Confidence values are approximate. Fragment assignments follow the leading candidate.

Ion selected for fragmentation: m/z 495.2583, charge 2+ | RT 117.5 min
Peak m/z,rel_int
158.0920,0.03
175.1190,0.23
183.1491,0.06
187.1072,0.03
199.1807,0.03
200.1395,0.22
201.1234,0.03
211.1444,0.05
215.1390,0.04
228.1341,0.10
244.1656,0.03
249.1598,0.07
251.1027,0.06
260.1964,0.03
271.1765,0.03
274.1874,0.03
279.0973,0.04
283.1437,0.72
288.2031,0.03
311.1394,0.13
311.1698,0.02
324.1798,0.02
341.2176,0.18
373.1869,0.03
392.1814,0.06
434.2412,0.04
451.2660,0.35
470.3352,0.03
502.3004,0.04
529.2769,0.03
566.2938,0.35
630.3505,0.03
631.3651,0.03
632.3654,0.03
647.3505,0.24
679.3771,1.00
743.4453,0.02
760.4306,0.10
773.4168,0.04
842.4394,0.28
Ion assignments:
175.1190: y1 +R
288.2031: y2 +L
451.2660: y3 +Y
566.2938: y4 +D
679.3771: y5 +L
842.4394: y6 +Y
311.1394: b2 +FY
158.0920: y1-NH3
271.1765: y2-NH3
434.2412: y3-NH3
283.1437: a2
251.1027: int. DY-CO
279.0973: int. DY
392.1814: int. YLD
Peptide matches:
  FYLDYLR (prob. 0.99)
Modified residues: none
Share of listed intensity explained: 68%
Bond coverage: 6 of 6
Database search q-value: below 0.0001
Protein match: Uncharacterized protein (aq_1333, O67352)
Position in protein: 251-257
Species: Aquifex aeolicus
Neutral mass: 988.502 Da

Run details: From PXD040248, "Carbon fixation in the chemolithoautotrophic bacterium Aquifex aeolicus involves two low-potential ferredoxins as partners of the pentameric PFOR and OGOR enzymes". The sample under study is from Aquifex aeolicus. The sample: strain: VF5; material: cells; medium: SME mineral medium with thiosulfate under H2/CO2; time: late exponential phase; extract: total protein extract (5% SDS), S-Trap digestion. For digestion, trypsin was used. Spectra were recorded on Q Exactive using HCD fragmentation.